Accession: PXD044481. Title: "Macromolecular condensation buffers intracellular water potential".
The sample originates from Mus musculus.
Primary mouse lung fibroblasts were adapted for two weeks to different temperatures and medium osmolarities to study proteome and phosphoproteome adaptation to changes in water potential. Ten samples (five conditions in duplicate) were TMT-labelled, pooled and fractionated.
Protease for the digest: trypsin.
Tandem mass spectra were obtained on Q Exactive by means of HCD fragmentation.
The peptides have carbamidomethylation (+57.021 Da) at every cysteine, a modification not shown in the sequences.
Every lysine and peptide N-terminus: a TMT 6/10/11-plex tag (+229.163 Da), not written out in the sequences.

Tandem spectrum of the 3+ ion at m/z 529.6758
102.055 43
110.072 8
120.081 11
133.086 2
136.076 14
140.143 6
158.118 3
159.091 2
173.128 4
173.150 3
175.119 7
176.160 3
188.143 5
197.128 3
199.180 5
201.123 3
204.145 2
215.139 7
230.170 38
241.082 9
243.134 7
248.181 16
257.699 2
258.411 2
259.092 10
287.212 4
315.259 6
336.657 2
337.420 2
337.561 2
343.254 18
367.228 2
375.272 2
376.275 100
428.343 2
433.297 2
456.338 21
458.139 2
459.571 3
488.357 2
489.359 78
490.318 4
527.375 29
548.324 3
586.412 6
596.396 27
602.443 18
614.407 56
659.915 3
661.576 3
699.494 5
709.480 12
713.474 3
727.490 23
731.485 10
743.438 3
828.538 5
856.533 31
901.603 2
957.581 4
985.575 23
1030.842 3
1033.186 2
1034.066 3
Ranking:
1. LLASLEELIK: high
Modifications: only the fixed ones | Error: -0.3 ppm | Explained intensity: 81% | Bonds covered: 9 of 9 | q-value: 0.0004
Fragment ions:
- 376.275: y1+
- 489.359: y2+
- 602.443: y3+
- 731.485: y4+
- 343.254: b1+
- 456.338: b2+
- 527.375: b3+
- 614.407: b4+
- 727.490: b5+
- 856.533: b6+
- 985.575: b7+
- 713.474: y4-H2O+
- 596.396: b4-H2O+
- 709.480: b5-H2O+
- 315.259: a1+
- 428.343: a2+
- 586.412: a4+
- 699.494: a5+
- 828.538: a6+
- 957.581: a7+
- 173.128: SL-CO internal
- 201.123: SL internal
- 215.139: LE-CO internal
- 241.082: EE-H2O internal
- 243.134: LE internal
- 259.092: EE internal
- 102.055: imm. E
- 230.170: whole tag